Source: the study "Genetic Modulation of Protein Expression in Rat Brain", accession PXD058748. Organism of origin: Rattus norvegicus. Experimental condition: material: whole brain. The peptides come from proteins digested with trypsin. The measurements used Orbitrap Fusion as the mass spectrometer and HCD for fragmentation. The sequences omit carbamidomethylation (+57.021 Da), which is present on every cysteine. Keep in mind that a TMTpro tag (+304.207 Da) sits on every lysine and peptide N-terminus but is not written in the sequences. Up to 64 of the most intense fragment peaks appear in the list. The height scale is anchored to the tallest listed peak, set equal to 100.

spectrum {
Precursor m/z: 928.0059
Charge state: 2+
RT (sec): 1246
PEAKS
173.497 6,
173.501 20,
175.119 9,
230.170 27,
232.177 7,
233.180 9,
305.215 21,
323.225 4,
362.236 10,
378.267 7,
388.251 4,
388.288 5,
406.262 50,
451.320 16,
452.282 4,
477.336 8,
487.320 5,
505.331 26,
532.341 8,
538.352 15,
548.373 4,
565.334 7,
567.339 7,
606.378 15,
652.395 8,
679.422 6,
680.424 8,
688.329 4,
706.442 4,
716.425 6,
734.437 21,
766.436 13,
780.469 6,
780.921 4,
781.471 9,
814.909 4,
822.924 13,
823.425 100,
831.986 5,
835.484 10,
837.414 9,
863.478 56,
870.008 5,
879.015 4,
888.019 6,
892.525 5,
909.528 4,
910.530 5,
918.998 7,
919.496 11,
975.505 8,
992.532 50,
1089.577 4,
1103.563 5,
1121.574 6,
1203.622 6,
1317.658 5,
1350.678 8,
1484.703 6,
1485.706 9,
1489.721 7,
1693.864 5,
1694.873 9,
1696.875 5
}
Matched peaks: 451.320 y1; 538.352 y2; 652.395 y3; 766.436 y4; 992.532 y6; 1121.574 y7; 1350.678 y9; 406.262 b1; 505.331 b2; 606.378 b3; 734.437 b4; 863.478 b5; 1089.577 b7; 1203.622 b8; 1317.658 b9; 975.505 y6-NH3; 1103.563 y7-H2O; 487.320 b2-H2O; 716.425 b4-H2O; 378.267 a1; 477.336 a2; 706.442 a4; 835.484 a5; 918.998 precursor-H2O++; 919.496 precursor-NH3++; 305.215 cleaved tag
Sequences that fit:
* TVTQEPENNSK, probability 99%
Backbone bonds with an ion: 9 of 10
Protein match: ATP-binding cassette sub-family D member 2 (Abcd2, Q9QY44)
Position in protein: 443-453
Species: Rattus norvegicus
Precursor neutral mass: 1853.997 Da
Order not fixed by the main ion series: P6-E7